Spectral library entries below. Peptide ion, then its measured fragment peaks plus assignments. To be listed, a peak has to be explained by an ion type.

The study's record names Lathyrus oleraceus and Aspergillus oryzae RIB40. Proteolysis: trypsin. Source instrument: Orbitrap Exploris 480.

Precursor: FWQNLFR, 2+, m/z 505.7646
120.08 76 immonium F
159.09 19 immonium W
175.12 16 y1
306.16 34 a2
322.19 10 y2
334.16 13 b2
549.32 29 y4
660.35 12 y5-NH3
677.37 100 y5
863.46 22 y6
Posterior probability: 99%

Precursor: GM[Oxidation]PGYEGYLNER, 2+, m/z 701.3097
136.08 16 immonium Y
155.08 28 int. PG
175.12 13 y1
205.06 13 b2
318.14 12 int. PGY
531.29 9 y4
599.28 100 y10^2
751.37 45 y6
880.41 35 y7
1043.50 15 y8
1100.51 27 y9
1197.56 82 y10
1198.56 87 y10+i
Posterior probability: 99%

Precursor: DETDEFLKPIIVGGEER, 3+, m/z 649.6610
120.08 47 immonium F
175.12 19 y1
183.15 16 int. PI-CO
211.15 19 int. PI
217.08 66 a2
245.08 52 b2
304.16 18 y2
346.12 16 b3
490.22 16 y4
493.20 20 int. TDEF
547.25 98 y5
646.32 82 y6
759.40 37 y7
851.95 25 y15^2
969.54 100 y9
Posterior probability: 99%

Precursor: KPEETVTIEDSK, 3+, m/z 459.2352
129.10 28 y1-H2O
130.09 9 y1-NH3
147.11 16 y1
187.14 79 int. TI-CO
215.14 21 int. TI
216.14 9 y2-H2O
226.16 11 b2
227.10 8 int. PE
234.14 67 y2
296.15 7 y5^2
327.20 6 a3
346.68 7 y6^2
349.17 31 y3
355.20 7 b3
356.15 11 int. PEE
358.16 6 int. IED
393.21 6 b7^2
457.19 15 int. PEET
478.21 77 y4
484.24 16 b4
557.29 7 a5
567.28 39 b5-H2O
585.29 100 b5
591.30 52 y5
656.36 8 a6
666.34 10 b6-H2O
674.34 7 y6-H2O
684.36 44 b6
692.35 97 y6
767.40 18 b7-H2O
785.41 18 b7
Posterior probability: 99%

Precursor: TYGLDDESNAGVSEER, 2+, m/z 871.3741
171.11 22 int. GL
237.12 100 a2
265.12 39 b2
322.14 54 b3
520.24 37 y4
676.33 50 y6
747.36 23 y7
861.41 35 y8
948.44 52 y9
1077.48 23 y10
1192.52 41 y11
1307.55 72 y12
1477.66 44 y14
Posterior probability: 99%